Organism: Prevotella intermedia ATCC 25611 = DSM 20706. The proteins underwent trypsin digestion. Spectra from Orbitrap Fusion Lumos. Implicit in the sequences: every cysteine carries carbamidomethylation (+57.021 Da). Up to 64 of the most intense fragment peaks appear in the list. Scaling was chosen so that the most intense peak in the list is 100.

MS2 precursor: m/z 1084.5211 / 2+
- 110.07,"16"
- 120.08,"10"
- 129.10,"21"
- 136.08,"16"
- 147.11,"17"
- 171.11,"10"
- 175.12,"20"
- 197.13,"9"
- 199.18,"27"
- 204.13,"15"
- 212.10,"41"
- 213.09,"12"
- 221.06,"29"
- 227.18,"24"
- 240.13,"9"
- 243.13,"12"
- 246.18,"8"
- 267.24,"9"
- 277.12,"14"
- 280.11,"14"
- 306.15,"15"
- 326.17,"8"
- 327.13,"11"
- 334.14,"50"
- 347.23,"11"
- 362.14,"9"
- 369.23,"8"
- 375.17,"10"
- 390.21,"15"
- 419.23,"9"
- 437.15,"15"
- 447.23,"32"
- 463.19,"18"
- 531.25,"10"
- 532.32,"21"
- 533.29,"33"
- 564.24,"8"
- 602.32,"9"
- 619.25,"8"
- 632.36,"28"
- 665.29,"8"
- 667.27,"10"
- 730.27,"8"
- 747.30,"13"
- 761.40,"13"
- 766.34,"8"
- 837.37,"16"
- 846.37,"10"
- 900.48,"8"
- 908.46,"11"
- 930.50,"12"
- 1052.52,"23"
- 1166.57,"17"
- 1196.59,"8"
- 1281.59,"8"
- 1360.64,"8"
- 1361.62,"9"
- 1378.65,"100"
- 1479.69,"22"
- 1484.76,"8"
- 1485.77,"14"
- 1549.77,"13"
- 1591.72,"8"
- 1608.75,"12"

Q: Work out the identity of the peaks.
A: 120.08 = immonium F | 129.10 = y1-H2O | 147.11 = y1 | 171.11 = internal GL | 199.18 = a2 | 213.09 = internal PD | 221.06 = internal M[Dioxidation]G | 227.18 = b2 | 243.13 = internal LE | 246.18 = y2 | 277.12 = internal IM[Dioxidation] | 327.13 = internal PDN | 334.14 = internal IM[Dioxidation]G | 347.23 = y3 | 390.21 = b3 | 419.23 = a4 | 447.23 = b4 | 463.19 = internal M[Dioxidation]GLE | 533.29 = y5 | 632.36 = y6 | 761.40 = y7 | 908.46 = y8 | 1052.52 = y10 | 1166.57 = y11 | 1281.59 = y12 | 1360.64 = y13-H2O | 1361.62 = y13-NH3 | 1378.65 = y13 | 1479.69 = y14 | 1591.72 = y15-NH3 | 1608.75 = y15

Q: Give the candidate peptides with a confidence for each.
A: {"LIM[Dioxidation]GLETPDNGSFEVGETVK": "90%"}

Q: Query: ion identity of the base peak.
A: At m/z 1378.65: y13, corresponding to the last 13 residues (PDNGSFEVGETVK), charge 1+.